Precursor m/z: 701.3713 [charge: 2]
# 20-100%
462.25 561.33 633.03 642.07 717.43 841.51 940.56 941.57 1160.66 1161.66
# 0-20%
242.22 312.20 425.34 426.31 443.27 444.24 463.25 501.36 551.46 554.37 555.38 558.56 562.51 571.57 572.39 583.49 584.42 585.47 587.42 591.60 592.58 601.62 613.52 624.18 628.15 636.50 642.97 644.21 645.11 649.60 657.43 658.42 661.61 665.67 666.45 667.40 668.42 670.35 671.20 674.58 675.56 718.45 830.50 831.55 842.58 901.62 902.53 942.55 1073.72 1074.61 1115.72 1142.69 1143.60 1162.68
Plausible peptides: {"LQSGDALRVPSGTT": "very high"}
Formula: C58H100N18O22; Mass error: +1.5 ppm; Intensity explained: 63%; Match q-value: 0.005; Measured neutral mass: 1400.728 Da; Specificity: one end was not made by the enzyme; Residues whose order the peaks leave open: G4-D5, P10-T13
Ions assigned: b9 at 940.56, b13^2 at 642.07, y5 at 462.25, b9+i at 941.57, y12 at 1160.66, y7 at 717.43, b8 at 841.51, y12+i at 1161.66, y6 at 561.33, y5-H2O at 444.24, y5+i at 463.25, y8 at 830.50, y7+i at 718.45, b8+i at 842.58, b2 at 242.22, y9 at 901.62, y11 at 1073.72, b3-NH3 at 312.20, y13^2 at 645.11, y8+i at 831.55, b6-H2O at 554.37, a7 at 657.43, y9+i at 902.53, y11+i at 1074.61, b5 at 501.36

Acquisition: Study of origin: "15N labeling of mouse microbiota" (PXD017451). Stool protein extracted with SDS/urea buffer; day 0 light sample spiked 1:1 into each 15N-labelled sample; in-solution trypsin digestion; LC-MS/MS on LTQ Orbitrap Elite. The sample: organism: Mus musculus gut microbiota; material: stool; treatment: 15N-labelled diet; mixture: labelled sample plus unlabelled day 0 reference. The proteins had been digested by trypsin. Fragmentation: CID; instrument: LTQ Orbitrap Elite. Fragment m/z values are accurate only to about 0.5.